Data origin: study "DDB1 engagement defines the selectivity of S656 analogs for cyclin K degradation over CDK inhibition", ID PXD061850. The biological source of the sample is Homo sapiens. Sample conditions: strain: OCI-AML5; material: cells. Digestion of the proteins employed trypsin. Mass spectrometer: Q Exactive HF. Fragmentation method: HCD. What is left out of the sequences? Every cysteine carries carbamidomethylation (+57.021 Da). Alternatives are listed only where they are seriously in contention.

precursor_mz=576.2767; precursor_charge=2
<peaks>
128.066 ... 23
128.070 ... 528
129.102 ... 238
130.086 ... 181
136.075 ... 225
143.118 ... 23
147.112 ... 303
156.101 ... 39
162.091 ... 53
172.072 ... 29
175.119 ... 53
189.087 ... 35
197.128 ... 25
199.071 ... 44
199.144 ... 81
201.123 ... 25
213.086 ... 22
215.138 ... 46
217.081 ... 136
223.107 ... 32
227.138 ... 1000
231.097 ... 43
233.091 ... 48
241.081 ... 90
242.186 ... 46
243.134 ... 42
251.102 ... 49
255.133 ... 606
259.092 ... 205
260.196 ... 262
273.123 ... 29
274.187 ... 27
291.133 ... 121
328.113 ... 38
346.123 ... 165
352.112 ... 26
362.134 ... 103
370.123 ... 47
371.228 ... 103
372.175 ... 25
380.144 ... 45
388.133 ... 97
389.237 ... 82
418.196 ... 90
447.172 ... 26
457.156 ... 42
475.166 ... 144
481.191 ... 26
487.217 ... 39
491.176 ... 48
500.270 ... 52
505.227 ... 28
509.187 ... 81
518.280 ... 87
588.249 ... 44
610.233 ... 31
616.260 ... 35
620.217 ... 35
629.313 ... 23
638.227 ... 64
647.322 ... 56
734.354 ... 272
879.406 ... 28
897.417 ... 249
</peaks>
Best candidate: [Delta:H(2)C(2)]-VEYSEEELK
Chance of being right: 90%
Also possible: none found
Modifications: an acetaldehyde adduct on the N-terminus | Calculated monoisotopic mass: 1150.5394 Da | Share of listed intensity explained: 80% | Cleavages seen: 7 of 8 | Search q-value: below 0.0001 | Order taken from the database: V1-E2
Ions assigned:
- y_1-H2O, 129.102
- y_1-NH3, 130.086
- immonium Y, 136.075
- y_1, 147.112
- internal-SE-CO, 189.087
- internal-SE-H2O, 199.071
- internal-EL-CO, 215.138
- internal-SE, 217.081
- internal-YS-CO, 223.107
- a_2, 227.138
- internal-EE-CO, 231.097
- internal-YS-H2O, 233.091
- internal-EE-H2O, 241.081
- y_2-H2O, 242.186
- internal-EL, 243.134
- internal-YS, 251.102
- b_2, 255.133
- internal-EE, 259.092
- y_2, 260.196
- internal-SEE-H2O, 328.113
- internal-SEE, 346.123
- internal-EYS-H2O, 362.134
- internal-EEE-H2O, 370.123
- y_3-H2O, 371.228
- internal-EEL, 372.175
- internal-EYS, 380.144
- internal-EEE, 388.133
- y_3, 389.237
- b_3, 418.196
- internal-SEEE, 475.166
- b_4-H2O, 487.217
- y_4-H2O, 500.270
- b_4, 505.227
- internal-EYSE, 509.187
- y_4, 518.280
- b_5-H2O, 616.260
- y_5-H2O, 629.313
- y_5, 647.322
- y_6, 734.354
- y_7-H2O, 879.406
- y_7, 897.417